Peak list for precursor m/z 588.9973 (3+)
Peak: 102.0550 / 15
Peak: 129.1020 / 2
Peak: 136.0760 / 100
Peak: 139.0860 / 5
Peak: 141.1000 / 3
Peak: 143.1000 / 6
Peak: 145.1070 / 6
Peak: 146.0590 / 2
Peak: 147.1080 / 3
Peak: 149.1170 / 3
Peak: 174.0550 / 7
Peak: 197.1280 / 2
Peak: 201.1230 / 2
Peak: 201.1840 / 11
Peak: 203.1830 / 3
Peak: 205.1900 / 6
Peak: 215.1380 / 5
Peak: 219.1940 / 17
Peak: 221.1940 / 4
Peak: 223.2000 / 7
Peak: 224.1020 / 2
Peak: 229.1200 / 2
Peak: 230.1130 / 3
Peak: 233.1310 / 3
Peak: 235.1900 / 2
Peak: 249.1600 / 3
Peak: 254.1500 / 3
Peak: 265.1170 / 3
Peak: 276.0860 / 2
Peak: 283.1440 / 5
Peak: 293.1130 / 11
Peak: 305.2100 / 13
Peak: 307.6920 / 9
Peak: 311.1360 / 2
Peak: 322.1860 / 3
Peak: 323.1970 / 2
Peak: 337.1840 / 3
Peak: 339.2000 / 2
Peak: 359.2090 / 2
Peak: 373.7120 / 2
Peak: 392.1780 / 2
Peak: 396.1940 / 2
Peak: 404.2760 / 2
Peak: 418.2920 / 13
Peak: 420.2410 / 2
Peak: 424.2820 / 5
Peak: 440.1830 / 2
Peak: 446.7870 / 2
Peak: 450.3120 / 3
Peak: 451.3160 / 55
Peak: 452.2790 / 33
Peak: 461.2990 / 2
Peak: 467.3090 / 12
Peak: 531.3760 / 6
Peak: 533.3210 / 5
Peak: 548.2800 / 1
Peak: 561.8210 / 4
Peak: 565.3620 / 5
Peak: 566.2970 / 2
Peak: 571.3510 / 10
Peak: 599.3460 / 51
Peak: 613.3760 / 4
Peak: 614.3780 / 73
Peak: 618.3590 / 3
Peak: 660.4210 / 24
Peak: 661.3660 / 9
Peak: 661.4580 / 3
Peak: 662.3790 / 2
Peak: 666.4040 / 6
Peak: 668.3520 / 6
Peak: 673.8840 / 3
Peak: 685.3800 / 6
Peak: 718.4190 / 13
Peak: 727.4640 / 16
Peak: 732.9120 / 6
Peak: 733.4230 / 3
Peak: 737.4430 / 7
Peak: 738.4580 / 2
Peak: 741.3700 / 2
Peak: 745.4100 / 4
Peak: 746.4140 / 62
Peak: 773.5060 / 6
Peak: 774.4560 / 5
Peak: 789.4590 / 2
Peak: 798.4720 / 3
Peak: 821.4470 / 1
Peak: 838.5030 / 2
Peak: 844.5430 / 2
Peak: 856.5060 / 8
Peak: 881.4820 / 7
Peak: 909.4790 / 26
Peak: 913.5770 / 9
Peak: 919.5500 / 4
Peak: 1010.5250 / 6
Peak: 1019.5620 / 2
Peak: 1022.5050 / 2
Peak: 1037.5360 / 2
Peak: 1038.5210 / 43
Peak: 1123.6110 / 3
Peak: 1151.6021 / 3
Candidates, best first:
1) (+304.21)-FFFYEIYK(+304.21) - 99%
Modifications: an iTRAQ 8-plex tag on the N-terminus and an iTRAQ 8-plex tag on K8 | Chemical formula: C76[13C]14H125N15[15N]2O19 | Calculated monoisotopic mass: 1763.9748 Da | Share of listed intensity explained: 65% | Backbone bonds with an ion: 7 of 7 | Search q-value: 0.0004 | Order not fixed by the main ion series: none
Matched peaks:
E immonium 102.06
Y immonium 136.08
internal YE-CO 265.12
internal FY-CO 283.14
internal YE 293.11
whole tag 305.21
y2++ 307.69
internal FY 311.14
y4-NH3++ 420.24
a1 424.28
internal FYE 440.18
y1 451.32
b1 452.28
a2 571.35
b2 599.35
y2 614.38
a3 718.42
y3 727.46
b3 746.41
y4 856.51
a4 881.48
b4 909.48
a5 1010.53
y5 1019.56
b5 1038.52
a6 1123.61
b6 1151.60

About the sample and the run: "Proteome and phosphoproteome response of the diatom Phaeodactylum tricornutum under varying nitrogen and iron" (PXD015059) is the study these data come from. organism=Phaeodactylum tricornutum. The enzyme used for digestion was trypsin. Acquisition was done on LTQ Orbitrap Velos.